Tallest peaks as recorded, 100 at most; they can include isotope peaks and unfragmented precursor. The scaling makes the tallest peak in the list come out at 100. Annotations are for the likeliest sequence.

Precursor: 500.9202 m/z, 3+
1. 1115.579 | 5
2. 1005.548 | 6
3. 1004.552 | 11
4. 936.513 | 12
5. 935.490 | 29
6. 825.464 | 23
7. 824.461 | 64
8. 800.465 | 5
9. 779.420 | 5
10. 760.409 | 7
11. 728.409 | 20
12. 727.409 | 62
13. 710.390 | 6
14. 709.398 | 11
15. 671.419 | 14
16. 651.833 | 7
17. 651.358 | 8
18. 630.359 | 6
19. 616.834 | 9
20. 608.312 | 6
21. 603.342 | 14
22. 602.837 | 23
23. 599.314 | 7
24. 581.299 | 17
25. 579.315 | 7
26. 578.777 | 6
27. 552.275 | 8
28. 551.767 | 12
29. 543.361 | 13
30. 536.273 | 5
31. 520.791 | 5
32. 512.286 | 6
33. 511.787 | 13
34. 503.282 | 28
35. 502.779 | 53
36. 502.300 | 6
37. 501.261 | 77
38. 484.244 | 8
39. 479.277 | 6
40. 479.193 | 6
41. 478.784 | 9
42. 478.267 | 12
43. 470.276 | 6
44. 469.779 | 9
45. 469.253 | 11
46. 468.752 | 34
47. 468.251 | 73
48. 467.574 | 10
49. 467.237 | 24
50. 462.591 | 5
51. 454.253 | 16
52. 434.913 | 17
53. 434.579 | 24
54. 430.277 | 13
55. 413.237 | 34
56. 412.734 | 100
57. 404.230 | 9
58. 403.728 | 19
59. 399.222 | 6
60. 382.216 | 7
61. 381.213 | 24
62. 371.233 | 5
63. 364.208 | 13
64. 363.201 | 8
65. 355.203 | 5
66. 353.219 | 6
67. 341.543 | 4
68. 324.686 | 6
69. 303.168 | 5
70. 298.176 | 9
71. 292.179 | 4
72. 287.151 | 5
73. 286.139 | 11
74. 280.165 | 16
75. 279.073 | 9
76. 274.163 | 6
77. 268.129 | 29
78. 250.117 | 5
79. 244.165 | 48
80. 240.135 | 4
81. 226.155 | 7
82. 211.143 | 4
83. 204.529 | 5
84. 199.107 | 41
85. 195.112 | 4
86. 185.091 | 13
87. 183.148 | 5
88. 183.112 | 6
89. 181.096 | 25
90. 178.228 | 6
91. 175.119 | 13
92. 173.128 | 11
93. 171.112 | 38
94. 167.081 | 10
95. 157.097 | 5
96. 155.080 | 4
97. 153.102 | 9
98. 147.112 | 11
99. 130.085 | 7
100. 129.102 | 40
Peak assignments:
m/z 147.112: y_1 +K
m/z 244.165: y_2 +P
m/z 630.359: y_5 +TRE
m/z 727.409: y_6 +P
m/z 364.208: y_6^2
m/z 824.461: y_7 +P
m/z 412.734: y_7^2
m/z 551.767: y_9^2 +PT(ph)
m/z 608.312: y_10^2 +L
m/z 467.237: y_12^3 +PS
m/z 199.107: b_2 +TP
m/z 286.139: b_3 +S
m/z 399.222: b_4 +L
m/z 129.102: y_1-H2O
m/z 130.085: y_1-NH3
m/z 226.155: y_2-H2O
m/z 709.398: y_6-H2O
m/z 403.728: y_7-H2O^2
m/z 454.253: y_8-H3PO4^2
m/z 1004.552: y_9-H3PO4
m/z 502.779: y_9-H3PO4^2
m/z 602.837: y_11-H3PO4^2
m/z 651.358: y_12-H3PO4^2
m/z 181.096: b_2-H2O
m/z 268.129: b_3-H2O
m/z 381.213: b_4-H2O
m/z 478.267: b_5-H2O
m/z 579.315: b_6-H3PO4
m/z 171.112: a_2
m/z 157.097: int. PS-CO
m/z 167.081: int. PS-H2O
m/z 183.148: int. LP-CO
m/z 185.091: int. PS
m/z 195.112: int. PP
m/z 211.143: int. LP
m/z 279.073: int. PT(ph)
m/z 280.165: int. PSL-H2O
m/z 298.176: int. PSL
m/z 581.299: int. PPTRE
m/z 382.216: b_4-H2O 13C
m/z 404.230: y_7-H2O^2 13C
m/z 413.237: y_7^2 13C
m/z 467.574: y_12^3 13C
m/z 503.282: y_9-H3PO4^2 13C
m/z 603.342: y_11-H3PO4^2 13C
m/z 728.409: y_6 13C
m/z 825.464: y_7 13C
m/z 1005.548: y_9-H3PO4 13C
Hits:
* TPSLPT(ph)PPTREPK (99%)
Monoisotopic mass: 1499.7385 Da; Intensity explained: 63%; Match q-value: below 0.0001; Protein's organism: Mus musculus

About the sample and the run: The analysed material came from Mus musculus. Sample details: strain: C57; material: sensorimotor cortex homogenate; treatment: alpha-synuclein preformed fibrils; time: 3 months post-injection; extract: phosphopeptide enrichment (PolyMAC). Digestion protease: trypsin. Spectra were acquired by HCD fragmentation; the instrument was Orbitrap Fusion Lumos.